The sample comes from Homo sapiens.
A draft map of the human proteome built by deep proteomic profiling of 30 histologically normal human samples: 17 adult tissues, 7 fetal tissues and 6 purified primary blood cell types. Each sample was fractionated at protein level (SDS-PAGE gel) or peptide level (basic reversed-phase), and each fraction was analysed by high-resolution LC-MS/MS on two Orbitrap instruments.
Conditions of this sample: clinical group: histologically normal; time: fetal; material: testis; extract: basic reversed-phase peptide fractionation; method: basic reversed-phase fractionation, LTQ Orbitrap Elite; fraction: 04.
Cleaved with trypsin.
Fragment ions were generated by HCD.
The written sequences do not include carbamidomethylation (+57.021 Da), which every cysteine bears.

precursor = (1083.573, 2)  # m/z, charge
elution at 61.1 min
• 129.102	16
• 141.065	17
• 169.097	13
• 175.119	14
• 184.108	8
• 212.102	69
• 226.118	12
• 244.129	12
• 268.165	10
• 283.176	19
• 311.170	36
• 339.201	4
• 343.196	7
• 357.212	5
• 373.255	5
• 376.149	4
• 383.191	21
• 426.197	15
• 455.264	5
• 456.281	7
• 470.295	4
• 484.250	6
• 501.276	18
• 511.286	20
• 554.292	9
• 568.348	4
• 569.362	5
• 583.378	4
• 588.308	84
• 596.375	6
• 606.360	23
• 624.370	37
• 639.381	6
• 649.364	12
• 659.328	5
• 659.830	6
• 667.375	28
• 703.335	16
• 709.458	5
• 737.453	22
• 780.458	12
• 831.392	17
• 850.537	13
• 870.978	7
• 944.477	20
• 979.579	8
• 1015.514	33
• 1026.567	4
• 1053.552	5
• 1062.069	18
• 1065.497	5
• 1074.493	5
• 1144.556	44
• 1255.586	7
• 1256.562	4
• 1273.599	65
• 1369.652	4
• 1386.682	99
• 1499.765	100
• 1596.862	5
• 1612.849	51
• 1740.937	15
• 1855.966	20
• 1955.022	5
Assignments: 175.119 is y1 +R; 501.276 is y4 +PQT; 588.308 is y5 +S; 703.335 is y6 +D; 831.392 is y7 +Q; 944.477 is y8 +L; 1015.514 is y9 +A; 1144.556 is y10 +E; 1273.599 is y11 +E; 1386.682 is y12 +L; 1499.765 is y13 +L; 1612.849 is y14 +L; 1740.937 is y15 +K; 870.978 is y15++; 1855.966 is y16 +D; 1955.022 is y17 +V; 141.065 is b1 +[Carbamyl]-P; 212.102 is b2 +A; 311.170 is b3 +V; 426.197 is b4 +D; 554.292 is b5 +K; 667.375 is b6 +L; 780.458 is b7 +L; 484.250 is y4-NH3; 1255.586 is y11-H2O; 1256.562 is y11-NH3; 1369.652 is y12-NH3; 649.364 is b6-H2O; 184.108 is a2; 283.176 is a3; 639.381 is a6; 226.118 is internal-PQ; 244.129 is internal-DK; 343.196 is internal-VDK; 357.212 is internal-DKL; 456.281 is internal-VDKL; 470.295 is internal-DKLL
What it could be:
  [Carbamyl]-PAVDKLLLEEALQDSPQTR, probability 99%
Modified residues: carbamylation on the N-terminus
Calculated mass: 2165.1328 Da
Intensity explained: 77%
Bonds covered: 16 of 18
Stretches of unproven order: P16-T18